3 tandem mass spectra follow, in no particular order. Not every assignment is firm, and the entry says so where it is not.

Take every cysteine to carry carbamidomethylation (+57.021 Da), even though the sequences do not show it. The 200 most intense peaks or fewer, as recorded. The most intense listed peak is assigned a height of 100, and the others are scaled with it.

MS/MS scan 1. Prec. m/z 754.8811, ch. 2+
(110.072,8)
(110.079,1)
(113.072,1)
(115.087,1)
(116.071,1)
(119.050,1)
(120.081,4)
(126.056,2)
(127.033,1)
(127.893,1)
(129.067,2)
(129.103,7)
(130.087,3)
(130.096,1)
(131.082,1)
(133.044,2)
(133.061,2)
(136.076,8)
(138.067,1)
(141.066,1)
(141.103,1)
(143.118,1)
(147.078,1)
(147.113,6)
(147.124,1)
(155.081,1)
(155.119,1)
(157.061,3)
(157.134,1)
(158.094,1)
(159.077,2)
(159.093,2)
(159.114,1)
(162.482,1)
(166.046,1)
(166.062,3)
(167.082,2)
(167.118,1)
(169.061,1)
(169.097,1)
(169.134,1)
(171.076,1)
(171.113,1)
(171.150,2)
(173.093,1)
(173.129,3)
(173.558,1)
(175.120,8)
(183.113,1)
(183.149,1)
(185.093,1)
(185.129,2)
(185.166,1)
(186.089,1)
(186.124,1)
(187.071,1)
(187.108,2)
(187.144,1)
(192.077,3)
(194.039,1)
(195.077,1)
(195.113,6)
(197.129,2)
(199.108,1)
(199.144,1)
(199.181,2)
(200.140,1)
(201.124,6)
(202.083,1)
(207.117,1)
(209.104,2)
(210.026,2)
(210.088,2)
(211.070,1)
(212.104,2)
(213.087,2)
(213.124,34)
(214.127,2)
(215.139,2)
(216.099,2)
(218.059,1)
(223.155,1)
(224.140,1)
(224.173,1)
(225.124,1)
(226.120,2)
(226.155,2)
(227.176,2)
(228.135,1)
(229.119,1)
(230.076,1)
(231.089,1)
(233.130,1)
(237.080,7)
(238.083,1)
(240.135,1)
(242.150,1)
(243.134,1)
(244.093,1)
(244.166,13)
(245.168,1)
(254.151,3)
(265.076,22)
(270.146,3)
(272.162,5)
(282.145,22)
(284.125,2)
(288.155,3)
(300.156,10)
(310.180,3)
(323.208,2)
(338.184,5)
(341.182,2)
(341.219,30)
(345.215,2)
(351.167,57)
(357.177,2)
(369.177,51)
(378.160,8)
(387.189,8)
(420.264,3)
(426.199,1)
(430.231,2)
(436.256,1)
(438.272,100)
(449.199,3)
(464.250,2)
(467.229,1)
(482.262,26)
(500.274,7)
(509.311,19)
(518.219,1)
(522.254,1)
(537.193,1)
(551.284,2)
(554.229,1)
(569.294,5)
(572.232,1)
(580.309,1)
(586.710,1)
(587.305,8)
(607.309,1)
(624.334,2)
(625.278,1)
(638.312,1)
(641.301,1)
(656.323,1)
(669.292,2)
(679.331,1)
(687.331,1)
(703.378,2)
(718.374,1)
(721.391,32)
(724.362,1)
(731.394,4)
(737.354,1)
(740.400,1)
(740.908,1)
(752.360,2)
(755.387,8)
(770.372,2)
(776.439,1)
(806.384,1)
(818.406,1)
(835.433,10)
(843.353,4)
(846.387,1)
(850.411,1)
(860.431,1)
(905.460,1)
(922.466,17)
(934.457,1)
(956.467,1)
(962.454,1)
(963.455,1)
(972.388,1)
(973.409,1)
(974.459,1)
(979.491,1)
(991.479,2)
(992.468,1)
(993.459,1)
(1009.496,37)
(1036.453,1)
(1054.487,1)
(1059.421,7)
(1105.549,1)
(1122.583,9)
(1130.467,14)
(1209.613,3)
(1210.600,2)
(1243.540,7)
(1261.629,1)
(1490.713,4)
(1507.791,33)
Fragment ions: 147.113 y1, 244.166 y2, 341.219 y3, 438.272 y4, 509.311 y5, 624.334 y6, 721.391 y7, 835.433 y8, 922.466 y9, 1009.496 y10, 1122.583 y11, 1209.613 y12, 213.124 b2, 300.156 b3, 387.189 b4, 500.274 b5, 587.305 b6, 129.103 y1-H2O, 130.087 y1-NH3, 226.155 y2-H2O, 323.208 y3-H2O, 420.264 y4-H2O, 607.309 y6-NH3, 703.378 y7-H2O, 818.406 y8-NH3, 991.479 y10-H2O, 992.468 y10-NH3, 1105.549 y11-NH3, 195.113 b2-H2O, 282.145 b3-H2O, 369.177 b4-H2O, 482.262 b5-H2O, 569.294 b6-H2O, 656.323 b7-H2O, 770.372 b8-H2O, 185.129 a2, 272.162 a3, 131.082 internal-AS-CO, 141.066 internal-AS-H2O, 141.103 internal-AP-CO, 159.077 internal-AS, 169.097 internal-AP, 173.129 internal-SL-CO, 183.113 internal-SL-H2O, 185.093 internal-PD-CO, 187.071 internal-DA, 201.124 internal-SL, 202.083 internal-SN, 212.104 internal-NP, 213.087 internal-PD, 270.146 internal-SSL-H2O, 284.125 internal-PDA, 288.155 internal-SSL, 214.127 b2 M+1, 245.168 y2 M+1
Plausible peptides:
  [+27.9949]-IASSLSSNPDAPPPK, 90%
Cleavages seen: 13 of 14 | Precursor neutral mass: 1507.748 Da

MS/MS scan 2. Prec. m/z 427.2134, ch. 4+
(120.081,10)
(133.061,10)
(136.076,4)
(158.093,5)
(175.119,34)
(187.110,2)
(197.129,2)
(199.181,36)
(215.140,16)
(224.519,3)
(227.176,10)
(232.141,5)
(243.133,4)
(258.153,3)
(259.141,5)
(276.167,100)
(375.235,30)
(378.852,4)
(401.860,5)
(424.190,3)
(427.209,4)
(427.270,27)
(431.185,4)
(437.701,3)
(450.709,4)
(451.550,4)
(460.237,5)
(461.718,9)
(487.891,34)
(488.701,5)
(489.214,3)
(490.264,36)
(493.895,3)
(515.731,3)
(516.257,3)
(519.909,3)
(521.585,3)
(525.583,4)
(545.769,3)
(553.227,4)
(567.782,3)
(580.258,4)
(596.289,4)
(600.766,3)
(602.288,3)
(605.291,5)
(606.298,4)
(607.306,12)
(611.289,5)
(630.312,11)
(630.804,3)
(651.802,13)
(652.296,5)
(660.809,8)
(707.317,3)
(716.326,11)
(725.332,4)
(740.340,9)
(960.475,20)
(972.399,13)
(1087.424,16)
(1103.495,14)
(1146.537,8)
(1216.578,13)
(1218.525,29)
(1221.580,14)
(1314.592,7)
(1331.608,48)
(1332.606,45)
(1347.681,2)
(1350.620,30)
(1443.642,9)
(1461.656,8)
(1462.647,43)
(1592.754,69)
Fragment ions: 175.119 y1, 276.167 y2, 375.235 y3, 490.264 y4, 567.782 y10 2+, 1221.580 y11, 611.289 y11 2+, 1350.620 y12, 740.340 y13 2+, 1592.754 y14, 227.176 b2, 1216.578 b11, 1331.608 b12, 158.093 y1-NH3, 258.153 y2-H2O, 259.141 y2-NH3, 602.288 y11-H2O 2+, 1461.656 y13-H2O, 1462.647 y13-NH3, 199.181 a2, 215.140 internal-LE-CO, 243.133 internal-LE, 1332.606 b12 M+1
Plausible peptides:
  ILEESPAPLLDDVTR with a calcium ion in place of two protons (+37.947 Da) (unlocalised), 90%
Precursor neutral mass: 1704.824 Da

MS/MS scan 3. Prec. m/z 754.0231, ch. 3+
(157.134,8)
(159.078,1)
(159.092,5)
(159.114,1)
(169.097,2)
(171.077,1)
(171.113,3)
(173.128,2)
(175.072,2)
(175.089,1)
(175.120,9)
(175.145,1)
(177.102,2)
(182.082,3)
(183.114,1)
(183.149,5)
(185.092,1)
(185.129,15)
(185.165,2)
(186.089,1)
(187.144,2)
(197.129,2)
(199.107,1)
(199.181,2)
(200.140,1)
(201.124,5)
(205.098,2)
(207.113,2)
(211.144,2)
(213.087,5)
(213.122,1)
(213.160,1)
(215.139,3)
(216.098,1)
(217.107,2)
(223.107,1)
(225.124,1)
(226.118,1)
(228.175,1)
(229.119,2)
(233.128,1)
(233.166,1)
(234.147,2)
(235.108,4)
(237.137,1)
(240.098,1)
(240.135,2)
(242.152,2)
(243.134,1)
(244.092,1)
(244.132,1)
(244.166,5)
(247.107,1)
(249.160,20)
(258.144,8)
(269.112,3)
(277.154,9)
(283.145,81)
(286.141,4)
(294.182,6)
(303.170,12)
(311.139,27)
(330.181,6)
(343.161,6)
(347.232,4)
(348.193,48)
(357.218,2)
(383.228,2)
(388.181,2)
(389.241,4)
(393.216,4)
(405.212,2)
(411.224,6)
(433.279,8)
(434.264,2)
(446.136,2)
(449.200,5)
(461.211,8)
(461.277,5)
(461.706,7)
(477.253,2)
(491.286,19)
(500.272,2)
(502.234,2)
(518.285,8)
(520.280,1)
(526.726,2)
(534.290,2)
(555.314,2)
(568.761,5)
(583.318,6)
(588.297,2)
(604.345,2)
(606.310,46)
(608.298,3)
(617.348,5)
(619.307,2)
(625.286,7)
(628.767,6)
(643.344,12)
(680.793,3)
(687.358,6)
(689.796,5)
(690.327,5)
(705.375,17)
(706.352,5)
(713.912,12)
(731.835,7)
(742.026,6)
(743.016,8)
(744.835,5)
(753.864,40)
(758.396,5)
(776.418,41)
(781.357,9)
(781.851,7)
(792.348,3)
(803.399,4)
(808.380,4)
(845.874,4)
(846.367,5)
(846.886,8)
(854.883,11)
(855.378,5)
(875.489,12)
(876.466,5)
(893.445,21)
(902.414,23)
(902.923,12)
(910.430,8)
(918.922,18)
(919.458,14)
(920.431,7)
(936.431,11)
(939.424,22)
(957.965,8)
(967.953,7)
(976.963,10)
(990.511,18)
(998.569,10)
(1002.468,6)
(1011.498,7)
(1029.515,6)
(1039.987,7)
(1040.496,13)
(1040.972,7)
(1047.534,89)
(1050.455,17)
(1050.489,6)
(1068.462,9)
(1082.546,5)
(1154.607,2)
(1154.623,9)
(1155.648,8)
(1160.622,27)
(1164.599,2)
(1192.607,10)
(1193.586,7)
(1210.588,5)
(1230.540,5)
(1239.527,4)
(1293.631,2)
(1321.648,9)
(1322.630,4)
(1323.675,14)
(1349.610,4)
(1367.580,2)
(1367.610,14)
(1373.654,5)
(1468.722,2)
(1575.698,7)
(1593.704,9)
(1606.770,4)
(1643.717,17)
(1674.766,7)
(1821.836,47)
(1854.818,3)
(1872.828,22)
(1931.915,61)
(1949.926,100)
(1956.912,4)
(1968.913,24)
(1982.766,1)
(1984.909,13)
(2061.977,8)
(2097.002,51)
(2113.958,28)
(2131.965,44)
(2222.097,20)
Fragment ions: none made
Plausible peptides: unassigned
Precursor neutral mass: 2259.047 Da

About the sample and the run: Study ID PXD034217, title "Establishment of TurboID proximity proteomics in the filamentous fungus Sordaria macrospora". The biological source of the sample is Sordaria macrospora. The study establishes TurboID-based proximity labeling (BioID) in the filamentous fungus Sordaria macrospora, using the STRIPAK complex interactor SCI1 as bait. Four biological replicates of a deletion strain complemented with SCI1-TurboID and four of a control strain expressing free TurboID were biotin-boosted, and biotinylated proteins were affinity-enriched and quantified label-free. Enzyme: trypsin. MS instrument: Q Exactive HF. Charge deconvolution was applied to those fragments whose charge was readable.